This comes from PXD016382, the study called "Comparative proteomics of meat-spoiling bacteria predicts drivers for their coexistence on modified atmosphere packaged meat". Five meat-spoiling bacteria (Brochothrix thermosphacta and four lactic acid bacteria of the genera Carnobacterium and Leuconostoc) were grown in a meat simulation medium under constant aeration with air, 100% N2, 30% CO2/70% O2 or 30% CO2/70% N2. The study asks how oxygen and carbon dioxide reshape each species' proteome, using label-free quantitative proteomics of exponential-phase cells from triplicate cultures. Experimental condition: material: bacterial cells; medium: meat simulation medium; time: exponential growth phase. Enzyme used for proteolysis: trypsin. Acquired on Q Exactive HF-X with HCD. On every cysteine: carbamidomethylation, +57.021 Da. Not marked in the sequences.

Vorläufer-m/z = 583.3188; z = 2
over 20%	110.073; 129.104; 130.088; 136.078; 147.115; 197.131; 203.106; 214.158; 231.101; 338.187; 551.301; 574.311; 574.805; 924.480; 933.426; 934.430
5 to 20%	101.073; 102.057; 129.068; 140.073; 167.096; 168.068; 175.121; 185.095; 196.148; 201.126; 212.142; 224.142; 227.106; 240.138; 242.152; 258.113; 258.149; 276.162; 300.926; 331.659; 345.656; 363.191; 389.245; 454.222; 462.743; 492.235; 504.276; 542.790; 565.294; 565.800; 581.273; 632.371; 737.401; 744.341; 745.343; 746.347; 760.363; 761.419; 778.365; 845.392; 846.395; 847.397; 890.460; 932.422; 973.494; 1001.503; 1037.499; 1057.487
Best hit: QIYEKDIEK
Reliability: 0.99
Modified residues: none | Calculated mass: 1164.6027 Da | Share of listed intensity explained: 45% | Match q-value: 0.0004 | Source protein: Cardiolipin synthase (cls, A0AAW8R9I4) | Position in protein: 444-452 | Species: Carnobacterium divergens | Measured neutral mass: 1164.623 Da | Residues the ladder does not order: Q1-I2
Peaks accounted for: a1 (101.073) | imm. E (102.057) | y1-H2O (129.104) | y1-NH3 (130.088) | imm. Y (136.078) | y1 (147.115) | a2 (214.158) | b2-H2O (224.142) | b2 (242.152) | y2-H2O (258.149) | y2 (276.162) | y3 (389.245) | y7(2+) (462.743) | y4 (504.276) | p-H2O(2+) (574.311) | p-NH3(2+) (574.805) | y5 (632.371) | b6-NH3 (760.363) | y6 (761.419) | y7 (924.480) | b8-H2O (1001.503)